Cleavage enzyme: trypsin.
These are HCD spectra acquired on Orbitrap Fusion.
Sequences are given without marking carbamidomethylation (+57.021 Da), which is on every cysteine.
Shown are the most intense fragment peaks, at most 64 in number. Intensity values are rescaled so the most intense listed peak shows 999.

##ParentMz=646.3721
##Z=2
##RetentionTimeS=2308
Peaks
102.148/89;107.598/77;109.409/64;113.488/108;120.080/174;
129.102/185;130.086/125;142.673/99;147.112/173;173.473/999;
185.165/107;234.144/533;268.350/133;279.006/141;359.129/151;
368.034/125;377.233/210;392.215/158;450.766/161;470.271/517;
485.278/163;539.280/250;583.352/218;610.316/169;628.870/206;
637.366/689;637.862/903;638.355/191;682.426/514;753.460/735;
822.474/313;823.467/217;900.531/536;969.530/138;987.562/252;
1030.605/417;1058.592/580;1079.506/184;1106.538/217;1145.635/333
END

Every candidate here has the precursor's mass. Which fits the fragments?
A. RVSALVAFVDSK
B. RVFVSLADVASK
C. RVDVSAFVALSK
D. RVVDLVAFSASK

D.

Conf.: confident, 99%
Ions assigned:
mz,ion
637.86,precursor-17^2
753.46,b7
637.37,precursor-18^2
1058.59,b10
900.53,b8
234.14,y2
470.27,b4
682.43,b6
1030.61,a10
1145.64,b11
822.47,y8
987.56,b9
539.28,y5
583.35,b5
377.23,b7^2
129.10,y1-18
120.08,F immonium
147.11,y1
610.32,y6
485.28,b9-18^2
450.77,b8^2
392.22,y4
130.09,y1-17